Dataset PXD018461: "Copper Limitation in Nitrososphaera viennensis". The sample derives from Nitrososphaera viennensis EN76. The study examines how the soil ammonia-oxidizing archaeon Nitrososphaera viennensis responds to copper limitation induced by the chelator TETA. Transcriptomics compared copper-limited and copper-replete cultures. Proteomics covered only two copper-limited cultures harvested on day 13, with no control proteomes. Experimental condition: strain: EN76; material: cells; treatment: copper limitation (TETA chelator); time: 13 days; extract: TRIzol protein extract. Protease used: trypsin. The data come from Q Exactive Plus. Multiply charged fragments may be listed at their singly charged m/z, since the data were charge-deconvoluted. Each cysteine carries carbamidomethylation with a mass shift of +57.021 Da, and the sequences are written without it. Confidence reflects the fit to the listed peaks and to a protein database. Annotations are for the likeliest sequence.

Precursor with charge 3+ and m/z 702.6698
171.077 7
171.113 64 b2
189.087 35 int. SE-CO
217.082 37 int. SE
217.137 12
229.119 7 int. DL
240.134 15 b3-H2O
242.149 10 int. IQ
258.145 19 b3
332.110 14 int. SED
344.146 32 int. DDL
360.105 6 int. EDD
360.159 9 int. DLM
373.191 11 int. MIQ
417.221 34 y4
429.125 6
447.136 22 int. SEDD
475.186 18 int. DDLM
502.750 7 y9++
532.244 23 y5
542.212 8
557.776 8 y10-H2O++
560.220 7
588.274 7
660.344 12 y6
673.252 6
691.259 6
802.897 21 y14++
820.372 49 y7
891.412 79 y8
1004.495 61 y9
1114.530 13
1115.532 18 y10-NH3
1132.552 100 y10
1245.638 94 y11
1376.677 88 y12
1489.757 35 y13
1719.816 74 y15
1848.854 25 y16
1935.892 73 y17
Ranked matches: {"GLSEDDLMIQLACKDANGR": "99%"}
Formula: C85H144N26O32S2 | Error: -0.3 ppm | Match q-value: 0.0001 | From protein: Zinc-ribbon domain-containing protein (NVIE_018880, A0A060HRI8) | Residues: 220-238 | Species: Nitrososphaera viennensis | Stretches of unproven order: G1-L2, A16-R19